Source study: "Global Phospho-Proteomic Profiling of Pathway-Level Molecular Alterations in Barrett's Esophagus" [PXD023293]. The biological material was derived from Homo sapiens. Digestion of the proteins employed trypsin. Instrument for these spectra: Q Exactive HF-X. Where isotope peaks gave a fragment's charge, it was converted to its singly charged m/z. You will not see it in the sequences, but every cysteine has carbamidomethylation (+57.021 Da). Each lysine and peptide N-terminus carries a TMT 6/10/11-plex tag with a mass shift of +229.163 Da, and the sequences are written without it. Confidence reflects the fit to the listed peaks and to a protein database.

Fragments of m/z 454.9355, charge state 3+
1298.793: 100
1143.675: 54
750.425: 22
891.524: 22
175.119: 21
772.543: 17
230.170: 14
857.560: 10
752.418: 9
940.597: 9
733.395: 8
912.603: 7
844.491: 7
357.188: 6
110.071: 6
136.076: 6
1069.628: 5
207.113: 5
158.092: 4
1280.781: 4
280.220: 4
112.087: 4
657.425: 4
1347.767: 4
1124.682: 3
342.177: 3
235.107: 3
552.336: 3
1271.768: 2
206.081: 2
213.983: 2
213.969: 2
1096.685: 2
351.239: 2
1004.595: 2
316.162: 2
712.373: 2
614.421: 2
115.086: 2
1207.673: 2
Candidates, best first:
1. KGGVGM(ox)PSR, probable
Modified residues: oxidation on M6 | Calculated monoisotopic mass: 1361.7855 Da | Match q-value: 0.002 | Source protein: Rho guanine nucleotide exchange factor 1 (ARHGEF1, Q92888) | Measured neutral mass: 1361.785 Da | Stretches of unproven order: K1-G3, V4-G5, P7-S8
Peak labels: 112.087 [imm. R-NH3], 158.092 [y1-NH3], 175.119 [y1], 230.170 [tag ion], 342.177 [y3-NH3], 351.239 [b3++], 712.373 [y8-CH4SO], 857.560 [b5], 940.597 [b6-CH4SO], 1004.595 [b6], 1124.682 [b8-CH4SO]